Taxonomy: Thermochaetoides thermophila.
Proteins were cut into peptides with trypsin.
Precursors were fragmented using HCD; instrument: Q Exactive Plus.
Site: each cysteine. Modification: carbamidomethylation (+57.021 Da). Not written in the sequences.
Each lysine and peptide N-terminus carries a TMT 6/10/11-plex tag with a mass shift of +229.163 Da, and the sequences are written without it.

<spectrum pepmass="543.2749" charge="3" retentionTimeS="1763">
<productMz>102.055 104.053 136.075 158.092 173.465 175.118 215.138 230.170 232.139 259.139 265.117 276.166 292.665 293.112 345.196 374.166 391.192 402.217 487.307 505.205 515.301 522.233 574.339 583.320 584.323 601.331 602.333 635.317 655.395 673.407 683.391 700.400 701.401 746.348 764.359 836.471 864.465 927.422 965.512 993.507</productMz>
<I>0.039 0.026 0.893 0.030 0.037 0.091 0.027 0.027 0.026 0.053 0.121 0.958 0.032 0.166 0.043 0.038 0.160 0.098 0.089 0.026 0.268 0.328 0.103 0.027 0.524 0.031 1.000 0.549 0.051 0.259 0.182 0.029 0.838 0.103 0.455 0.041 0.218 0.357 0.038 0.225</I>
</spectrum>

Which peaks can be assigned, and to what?
y1 = 175.118; y2 = 276.166; y3 = 391.192; y4 = 522.233; y5 = 635.317; y6 = 764.359; y7 = 927.422; b1 = 345.196; b2 = 402.217; b3 = 515.301; b4 = 602.333; b5 = 701.401; b6 = 864.465; b7 = 993.507; y1-NH3 = 158.092; y2-NH3 = 259.139; y3-NH3 = 374.166; y4-NH3 = 505.205; y6-H2O = 746.348; b4-H2O = 584.323; b5-H2O = 683.391; a3 = 487.307; a4 = 574.339; a5 = 673.407; a6 = 836.471; a7 = 965.512; int YE-CO = 265.117; int YE = 293.112; imm E = 102.055; imm M = 104.053; imm Y = 136.075; intact tag = 230.170

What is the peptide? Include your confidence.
{"DGLSVYELMDTR": "99%"}

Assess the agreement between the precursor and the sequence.
The computed m/z is 543.2781; the error is therefore -6.0 ppm.

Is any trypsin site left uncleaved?
Zero missed sites.